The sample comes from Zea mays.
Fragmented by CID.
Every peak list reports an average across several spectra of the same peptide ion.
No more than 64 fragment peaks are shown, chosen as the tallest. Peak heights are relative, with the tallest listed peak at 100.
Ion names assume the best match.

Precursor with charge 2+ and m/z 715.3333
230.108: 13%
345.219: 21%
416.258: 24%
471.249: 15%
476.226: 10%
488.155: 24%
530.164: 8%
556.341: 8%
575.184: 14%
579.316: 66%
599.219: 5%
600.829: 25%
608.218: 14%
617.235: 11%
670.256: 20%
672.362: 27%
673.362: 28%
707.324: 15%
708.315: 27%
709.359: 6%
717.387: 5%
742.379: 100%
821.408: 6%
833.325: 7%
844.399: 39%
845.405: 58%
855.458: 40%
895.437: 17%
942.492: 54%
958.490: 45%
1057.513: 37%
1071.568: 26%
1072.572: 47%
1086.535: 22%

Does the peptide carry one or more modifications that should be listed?
Modifications to report: none.

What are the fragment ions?
345.219 y3; 416.258 y4; 579.316 y5; 742.379 y6; 855.458 y7; 942.492 y8; 1057.513 y9; 488.155 b5; 575.184 b6; 670.256 b7-H2O; 833.325 b8-H2O

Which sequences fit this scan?
* AGDEDSLYYAGLR: near certain

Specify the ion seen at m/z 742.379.
The ion at m/z 742.379 is y6, corresponding to the last 6 residues (YYAGLR), charge 1+.

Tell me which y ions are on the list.
y3, y4, y5, y6, y7, y8 and y9.

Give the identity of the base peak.
Peak m/z 742.379 -> y6: the last 6 residues (YYAGLR), charge 1+.

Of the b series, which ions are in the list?
b5 and b6.